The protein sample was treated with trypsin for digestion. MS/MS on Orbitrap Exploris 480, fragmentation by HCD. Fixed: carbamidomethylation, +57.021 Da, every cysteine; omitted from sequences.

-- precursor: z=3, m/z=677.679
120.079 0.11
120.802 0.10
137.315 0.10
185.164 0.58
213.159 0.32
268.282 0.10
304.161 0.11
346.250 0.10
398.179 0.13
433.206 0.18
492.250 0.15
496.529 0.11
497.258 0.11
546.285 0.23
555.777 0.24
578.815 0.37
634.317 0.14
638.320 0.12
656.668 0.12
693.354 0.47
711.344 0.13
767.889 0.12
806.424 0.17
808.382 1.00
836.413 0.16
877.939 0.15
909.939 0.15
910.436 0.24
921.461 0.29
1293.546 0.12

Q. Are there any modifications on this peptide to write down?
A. Yes, the peptide is modified: oxidation on M3.

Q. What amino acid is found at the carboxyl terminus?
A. R, that is, arginine.

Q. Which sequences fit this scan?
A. IVM[Oxidation]HIKEDQIDFLEER (99%)

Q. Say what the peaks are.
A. 120.079 is F immonium; 185.164 is a2; 213.159 is b2; 304.161 is y2; 433.206 is y3; 497.258 is b4; 546.285 is y4; 555.777 is b9²⁺; 693.354 is y5; 711.344 is y11²⁺; 767.889 is y12²⁺; 808.382 is y6; 836.413 is y13²⁺; 877.939 is y14-CH4SO²⁺; 909.939 is y14²⁺; 910.436 is y14²⁺ M+1; 921.461 is y7

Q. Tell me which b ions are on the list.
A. b2, b4 and b9.